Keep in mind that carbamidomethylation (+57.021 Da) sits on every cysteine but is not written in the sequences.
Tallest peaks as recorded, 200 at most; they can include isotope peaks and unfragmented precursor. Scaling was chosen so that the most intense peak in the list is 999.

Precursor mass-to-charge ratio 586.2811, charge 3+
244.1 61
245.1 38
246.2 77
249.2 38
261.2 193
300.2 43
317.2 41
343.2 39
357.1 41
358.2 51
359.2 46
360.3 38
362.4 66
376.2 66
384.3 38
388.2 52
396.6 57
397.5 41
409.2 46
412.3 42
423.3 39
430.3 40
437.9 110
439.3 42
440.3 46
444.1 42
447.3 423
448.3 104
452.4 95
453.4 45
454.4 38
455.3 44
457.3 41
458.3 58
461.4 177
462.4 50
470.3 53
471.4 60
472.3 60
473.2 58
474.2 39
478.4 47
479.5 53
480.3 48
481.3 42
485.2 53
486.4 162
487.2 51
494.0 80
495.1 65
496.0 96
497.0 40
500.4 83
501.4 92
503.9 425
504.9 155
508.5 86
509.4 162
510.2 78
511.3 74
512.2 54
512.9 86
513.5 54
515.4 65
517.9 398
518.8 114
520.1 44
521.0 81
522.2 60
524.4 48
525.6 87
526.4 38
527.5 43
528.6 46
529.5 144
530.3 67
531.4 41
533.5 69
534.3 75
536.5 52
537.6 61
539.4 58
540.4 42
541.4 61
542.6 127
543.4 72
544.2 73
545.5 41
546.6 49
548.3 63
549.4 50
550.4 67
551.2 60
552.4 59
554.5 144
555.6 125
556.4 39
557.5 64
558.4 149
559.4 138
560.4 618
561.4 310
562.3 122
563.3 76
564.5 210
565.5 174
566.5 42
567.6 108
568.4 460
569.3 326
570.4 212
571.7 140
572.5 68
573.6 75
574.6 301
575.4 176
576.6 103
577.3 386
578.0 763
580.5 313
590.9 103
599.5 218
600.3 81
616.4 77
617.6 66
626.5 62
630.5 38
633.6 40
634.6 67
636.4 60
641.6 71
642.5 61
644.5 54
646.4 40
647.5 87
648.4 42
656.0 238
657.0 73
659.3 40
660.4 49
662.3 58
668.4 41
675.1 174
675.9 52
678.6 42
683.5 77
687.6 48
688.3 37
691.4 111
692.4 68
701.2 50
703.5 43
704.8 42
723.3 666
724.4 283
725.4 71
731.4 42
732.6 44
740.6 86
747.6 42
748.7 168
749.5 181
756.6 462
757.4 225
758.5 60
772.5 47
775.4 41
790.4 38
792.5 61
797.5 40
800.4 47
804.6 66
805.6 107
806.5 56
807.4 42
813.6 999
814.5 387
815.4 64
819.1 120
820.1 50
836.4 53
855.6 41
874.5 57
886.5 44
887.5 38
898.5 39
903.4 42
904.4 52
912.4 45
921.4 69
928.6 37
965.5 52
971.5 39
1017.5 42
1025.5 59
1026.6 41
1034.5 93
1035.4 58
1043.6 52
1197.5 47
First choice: M[Oxidation]NM[Oxidation]NLRELYLADNK
Match probability: 90%
Modifications: oxidation on M1 and oxidation on M3; Chemical formula: C73H121N21O25S2; Calculated mass: 1755.8284 Da; Matched intensity: 23%; Bond coverage: 9 of 13; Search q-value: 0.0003; Measured neutral mass: 1755.821 Da
Peak identities:
  261.2 y2
  376.2 y3
  447.3 y4
  560.4 y5
  723.3 y6
  965.5 y8
  675.1 y11++
  805.6 y13++
  409.2 b3
  921.4 b7
  461.4 b7++
  1034.5 b8
  517.9 b8++
  1197.5 b9
  599.5 b9++
  656.0 b10++
  691.4 b11++
  452.4 b7-H2O++
  748.7 y12++ or b12++
  580.5 precursor-H2O+++
  448.3 y4 isotope
  724.4 y6 isotope
  1035.4 b8 isotope

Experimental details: Sample details: run type: standard; material: synthetic tryptic peptide pool. The peptide ions were fragmented by CID; the mass spectrometer was Orbitrap Fusion ETD. MS2 resolution: low (0.5 m/z tolerance). The peptides are synthetic standards.